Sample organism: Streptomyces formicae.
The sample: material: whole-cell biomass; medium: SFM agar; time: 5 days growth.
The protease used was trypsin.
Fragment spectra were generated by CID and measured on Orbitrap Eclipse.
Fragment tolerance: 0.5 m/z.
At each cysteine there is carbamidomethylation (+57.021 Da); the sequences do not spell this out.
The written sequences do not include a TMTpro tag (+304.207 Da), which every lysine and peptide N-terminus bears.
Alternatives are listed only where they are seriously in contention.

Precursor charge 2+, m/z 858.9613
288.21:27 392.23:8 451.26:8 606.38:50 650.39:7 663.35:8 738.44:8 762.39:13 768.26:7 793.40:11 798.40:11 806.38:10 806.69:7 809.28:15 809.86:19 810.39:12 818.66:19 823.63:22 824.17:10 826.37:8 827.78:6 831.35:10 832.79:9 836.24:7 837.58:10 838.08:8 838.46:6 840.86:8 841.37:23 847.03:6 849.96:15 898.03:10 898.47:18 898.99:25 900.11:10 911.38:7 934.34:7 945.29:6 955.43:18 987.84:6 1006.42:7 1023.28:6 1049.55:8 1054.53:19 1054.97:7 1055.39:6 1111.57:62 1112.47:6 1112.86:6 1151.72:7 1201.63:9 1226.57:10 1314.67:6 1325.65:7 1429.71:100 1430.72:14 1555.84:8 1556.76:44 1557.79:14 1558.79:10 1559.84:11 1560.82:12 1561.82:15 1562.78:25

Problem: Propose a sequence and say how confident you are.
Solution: SVDGYEVFLDLR
Conf.: 99%
Runners-up: none found

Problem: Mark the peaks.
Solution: {"1429.71": "b(10)", "1111.57": "y(9)", "606.38": "b(3)", "288.21": "y(2)", "1054.53": "y(8) or b(7)", "955.43": "b(6)", "849.96": "precursor-H2O 2+", "1430.72": "b(10) M+1", "762.39": "y(6)", "798.40": "a(5)", "1226.57": "y(10)", "1201.63": "b(8)", "663.35": "y(5) or b(4)", "826.37": "b(5)", "392.23": "b(1)", "1325.65": "y(11)", "1314.67": "b(9)", "1112.47": "y(9) M+1"}

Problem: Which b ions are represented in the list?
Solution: b1, b3, b5, b6, b8, b9 and b10.

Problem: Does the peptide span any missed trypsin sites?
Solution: It has none.

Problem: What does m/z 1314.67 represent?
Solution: You are looking at b(9) at m/z 1314.67, which corresponds to the first 9 residues (SVDGYEVFL), charge 1+.

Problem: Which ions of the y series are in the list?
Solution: y2, y6, y9, y10 and y11.